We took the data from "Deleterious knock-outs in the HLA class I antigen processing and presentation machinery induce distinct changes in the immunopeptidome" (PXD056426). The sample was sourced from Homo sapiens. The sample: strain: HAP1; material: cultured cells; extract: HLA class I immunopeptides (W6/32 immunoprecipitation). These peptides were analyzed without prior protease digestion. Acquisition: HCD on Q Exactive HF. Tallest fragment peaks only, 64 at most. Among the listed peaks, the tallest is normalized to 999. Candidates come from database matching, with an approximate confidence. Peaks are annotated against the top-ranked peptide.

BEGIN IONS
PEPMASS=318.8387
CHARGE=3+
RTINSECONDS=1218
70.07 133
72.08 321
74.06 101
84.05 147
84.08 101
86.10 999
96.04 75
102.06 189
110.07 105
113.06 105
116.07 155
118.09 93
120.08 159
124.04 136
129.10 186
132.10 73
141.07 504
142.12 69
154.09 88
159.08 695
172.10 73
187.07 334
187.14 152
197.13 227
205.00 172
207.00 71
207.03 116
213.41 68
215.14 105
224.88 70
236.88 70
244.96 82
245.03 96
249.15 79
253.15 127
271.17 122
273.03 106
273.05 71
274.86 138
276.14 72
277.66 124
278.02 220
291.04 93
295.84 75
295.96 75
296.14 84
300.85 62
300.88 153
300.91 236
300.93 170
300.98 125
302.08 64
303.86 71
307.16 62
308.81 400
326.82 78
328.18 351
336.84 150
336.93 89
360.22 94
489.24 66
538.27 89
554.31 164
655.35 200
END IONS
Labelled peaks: 118.09 (y1) | 360.22 (y3) | 249.15 (y4 2+) | 554.31 (y5) | 277.66 (y5 2+) | 655.35 (y6) | 328.18 (y6 2+) | 187.07 (b2) | 159.08 (a2) | 296.14 (TGH internal) | 72.08 (immonium V) | 74.06 (immonium T) | 84.05 (immonium E-H2O) | 84.08 (immonium K-NH3) | 86.10 (immonium L/I) | 102.06 (immonium E) | 110.07 (immonium H)
Suggested sequence: GEITGHNKV (secure)
Modified residues: none
Precursor error: +1.3 ppm
Intensity explained: 41%
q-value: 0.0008
Source protein: WD repeat-containing protein 1 (WDR1, O75083)
Observed mass: 953.494 Da
Order not fixed by the main ion series: G1-E2, N7-K8